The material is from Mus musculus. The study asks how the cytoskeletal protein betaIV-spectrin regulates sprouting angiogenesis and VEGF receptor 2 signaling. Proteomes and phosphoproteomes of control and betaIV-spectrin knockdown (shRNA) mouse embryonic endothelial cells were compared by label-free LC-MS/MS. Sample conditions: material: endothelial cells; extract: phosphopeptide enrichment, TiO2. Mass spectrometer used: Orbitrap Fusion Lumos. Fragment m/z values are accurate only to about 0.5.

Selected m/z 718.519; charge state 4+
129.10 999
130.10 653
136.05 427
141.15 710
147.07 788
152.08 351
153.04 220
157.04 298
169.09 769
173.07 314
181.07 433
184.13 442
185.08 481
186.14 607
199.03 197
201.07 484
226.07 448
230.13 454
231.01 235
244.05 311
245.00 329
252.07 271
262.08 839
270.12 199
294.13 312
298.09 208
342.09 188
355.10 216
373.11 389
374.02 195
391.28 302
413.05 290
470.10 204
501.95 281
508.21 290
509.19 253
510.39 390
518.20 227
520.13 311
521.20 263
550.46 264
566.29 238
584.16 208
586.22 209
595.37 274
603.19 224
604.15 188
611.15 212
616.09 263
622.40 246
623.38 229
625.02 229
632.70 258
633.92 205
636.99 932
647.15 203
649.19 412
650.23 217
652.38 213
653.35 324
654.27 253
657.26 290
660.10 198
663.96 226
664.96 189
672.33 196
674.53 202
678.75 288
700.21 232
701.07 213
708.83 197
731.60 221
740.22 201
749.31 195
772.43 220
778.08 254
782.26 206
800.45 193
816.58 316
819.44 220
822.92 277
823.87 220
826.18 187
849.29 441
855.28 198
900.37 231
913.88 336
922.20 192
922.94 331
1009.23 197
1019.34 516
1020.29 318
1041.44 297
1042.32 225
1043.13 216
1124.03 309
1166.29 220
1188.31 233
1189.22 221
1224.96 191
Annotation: y1-18 at 129.10; y1 at 147.07; b3(2+) at 199.03; y2 at 262.08; y3 at 391.28; y4 at 520.13; y5 at 649.19; y5 M+1 at 650.23; y11(2+) at 782.26; y8 at 1188.31; y8 M+1 at 1189.22
Hits: {"(ac)-KEPVPT(ph)KT(ph)KPPPT(ph)Y(ph)ES(ph)EEEDK": "90%", "K(ac)EPVPT(ph)KT(ph)KPPPT(ph)Y(ph)ES(ph)EEEDK": "5%"}
Modifications: acetylation on the N-terminus, phosphorylation on T6, phosphorylation on T8, phosphorylation on T13, phosphorylation on Y14 and phosphorylation on S16
Chemical formula: C109H176N25O55P5
Theoretical neutral mass: 2870.0432 Da
Share of listed intensity explained: 15%
Bond coverage: 8 of 20
From protein: Bromodomain-containing protein 4 (Brd4, Q9ESU6)
Location: 587-607
Order not shown by the fragments: K1-P3, V4-P10, P11-T13, Y14-S16